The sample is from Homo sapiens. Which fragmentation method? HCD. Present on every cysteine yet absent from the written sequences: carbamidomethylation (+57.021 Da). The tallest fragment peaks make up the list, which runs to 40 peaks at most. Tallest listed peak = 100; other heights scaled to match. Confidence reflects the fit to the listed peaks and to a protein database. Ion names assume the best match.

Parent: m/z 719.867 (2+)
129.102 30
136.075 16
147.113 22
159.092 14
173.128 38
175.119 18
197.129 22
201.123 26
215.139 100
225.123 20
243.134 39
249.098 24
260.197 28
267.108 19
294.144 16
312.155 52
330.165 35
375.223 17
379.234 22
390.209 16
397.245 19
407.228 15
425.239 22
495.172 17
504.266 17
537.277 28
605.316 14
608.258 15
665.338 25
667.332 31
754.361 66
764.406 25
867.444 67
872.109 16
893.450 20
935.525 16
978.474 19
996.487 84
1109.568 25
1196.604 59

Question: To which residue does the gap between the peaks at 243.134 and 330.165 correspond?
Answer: Taking the difference yields 87.031, in agreement with serine (S), residue mass 87.032.

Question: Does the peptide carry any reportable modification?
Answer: None to report.

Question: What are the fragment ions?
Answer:
* 129.102 = y1-H2O
* 136.075 = imm. Y
* 147.113 = y1
* 173.128 = internal LS-CO
* 201.123 = internal LS
* 215.139 = a2
* 225.123 = b2-H2O
* 243.134 = b2
* 260.197 = y2
* 312.155 = b3-H2O
* 330.165 = b3
* 375.223 = y3
* 425.239 = b4-H2O
* 495.172 = internal SYED
* 504.266 = y4
* 667.332 = y5
* 754.361 = y6
* 867.444 = y7
* 978.474 = y8-H2O
* 996.487 = y8
* 1109.568 = y9
* 1196.604 = y10

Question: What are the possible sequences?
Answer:
1. ELSIELSYEDIK (99%)

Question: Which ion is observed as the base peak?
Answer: The peak at m/z 215.139 belongs to a2, i.e. the first 2 residues (EL), charge 1+, minus CO.

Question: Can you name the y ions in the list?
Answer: y1, y2, y3, y4, y5, y6, y7, y8, y9 and y10.

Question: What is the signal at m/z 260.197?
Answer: m/z 260.197 = y2; the last 2 residues (IK), charge 1+.